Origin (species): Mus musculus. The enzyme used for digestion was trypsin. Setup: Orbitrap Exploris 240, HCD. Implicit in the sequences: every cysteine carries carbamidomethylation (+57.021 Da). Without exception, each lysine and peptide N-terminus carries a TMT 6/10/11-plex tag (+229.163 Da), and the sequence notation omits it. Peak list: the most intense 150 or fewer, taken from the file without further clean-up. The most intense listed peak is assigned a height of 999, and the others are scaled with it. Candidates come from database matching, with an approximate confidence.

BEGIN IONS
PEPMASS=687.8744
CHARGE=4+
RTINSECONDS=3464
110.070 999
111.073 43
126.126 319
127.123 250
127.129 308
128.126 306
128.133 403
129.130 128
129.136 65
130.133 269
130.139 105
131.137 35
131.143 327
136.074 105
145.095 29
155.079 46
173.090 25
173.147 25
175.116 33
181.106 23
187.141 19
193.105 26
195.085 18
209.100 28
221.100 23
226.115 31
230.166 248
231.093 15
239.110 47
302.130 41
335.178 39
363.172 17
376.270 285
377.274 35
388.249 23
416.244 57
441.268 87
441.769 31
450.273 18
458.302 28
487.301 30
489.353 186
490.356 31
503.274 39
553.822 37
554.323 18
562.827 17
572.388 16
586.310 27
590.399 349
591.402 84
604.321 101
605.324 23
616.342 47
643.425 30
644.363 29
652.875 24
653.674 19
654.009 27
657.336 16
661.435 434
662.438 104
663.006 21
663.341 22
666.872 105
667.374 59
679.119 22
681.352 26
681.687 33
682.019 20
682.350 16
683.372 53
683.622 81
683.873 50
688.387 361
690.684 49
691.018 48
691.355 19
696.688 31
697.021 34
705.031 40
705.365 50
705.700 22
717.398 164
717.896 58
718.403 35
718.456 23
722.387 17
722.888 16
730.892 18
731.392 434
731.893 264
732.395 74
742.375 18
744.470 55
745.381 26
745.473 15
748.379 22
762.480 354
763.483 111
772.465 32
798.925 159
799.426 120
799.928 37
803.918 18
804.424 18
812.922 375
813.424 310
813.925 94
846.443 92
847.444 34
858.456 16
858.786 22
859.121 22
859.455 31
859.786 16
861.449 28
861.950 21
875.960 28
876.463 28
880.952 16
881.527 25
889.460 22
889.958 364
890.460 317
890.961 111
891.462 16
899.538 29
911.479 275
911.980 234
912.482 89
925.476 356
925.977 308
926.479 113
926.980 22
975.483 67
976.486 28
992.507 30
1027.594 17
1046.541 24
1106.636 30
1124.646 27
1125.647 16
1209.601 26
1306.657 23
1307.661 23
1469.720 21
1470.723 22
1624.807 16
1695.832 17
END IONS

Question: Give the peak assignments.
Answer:
y1 +K: 376.270
y2 +I: 489.353
y3 +T: 590.399
y4 +A: 661.435
y5 +T: 762.480
y6 +H: 899.538
y6++: 450.273
y8 +GA: 1027.594
y9 +P: 1124.646
y9++: 562.827
y10++ +Y: 644.363
b1 +W: 416.244
b2 +S: 503.274
b3 +T: 604.321
b4 +L: 717.398
b5 +E: 846.443
b6 +E: 975.483
b7++ +K: 666.872
b8++ +E: 731.392
b9++ +Y: 812.922
b10++ +P: 861.449
b11++ +G: 889.958
b12++ +A: 925.476
b13+++ +H: 663.006
b14+++ +T: 696.688
y3-H2O: 572.388
y4-H2O: 643.425
y5-H2O: 744.470
y6-H2O: 881.527
y6-H2O++: 441.268
y9-H2O: 1106.636
y9-H2O++: 553.822
b3-H2O: 586.310
b8-H2O++: 722.387
b9-H2O++: 803.918
b11-H2O++: 880.952
a1: 388.249
prec-H2O++++: 683.372
prec-NH3++++: 683.622
internal TA-CO: 145.095
internal PG: 155.079
internal TA: 173.090
internal AH-CO: 181.106
internal AH: 209.100
internal HT-H2O: 221.100
internal PGA: 226.115
internal HT: 239.110
internal PGAH: 363.172
internal EK: 487.301
internal EEK: 616.342
internal EEKE: 745.381
imm. H: 110.070
imm. Y: 136.074
cleaved tag: 230.166
reporter: 126.126
reporter: 127.123
reporter: 127.129
reporter: 128.126
reporter: 128.133
reporter: 129.130
reporter: 129.136
reporter: 130.133
reporter: 130.139
reporter: 131.137
reporter: 131.143
imm. H iso1: 111.073
y1 iso1: 377.274
y6-H2O++ iso1: 441.769
y2 iso1: 490.356
y9-H2O++ iso1: 554.323
y3 iso1: 591.402
b3 iso1: 605.324
y4 iso1: 662.438
b13+++ iso1: 663.341
b7++ iso1: 667.374
prec-NH3++++ iso1: 683.873
b14+++ iso1: 697.021
b4 iso1: 718.403
b8-H2O++ iso1: 722.888
b8++ iso1: 731.893
b8++ iso2: 732.395
y5-H2O iso1: 745.473
y5 iso1: 763.483
b9-H2O++ iso1: 804.424
b9++ iso1: 813.424
b9++ iso2: 813.925
b5 iso1: 847.444
b10++ iso1: 861.950
b11++ iso1: 890.460
b11++ iso2: 890.961
b11++ iso3: 891.462
b12++ iso1: 925.977
b12++ iso2: 926.479
b12++ iso3: 926.980
b6 iso1: 976.486
y9 iso1: 1125.647

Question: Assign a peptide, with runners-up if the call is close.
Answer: WSTLEEKEYPGAHTATIK, probability 99%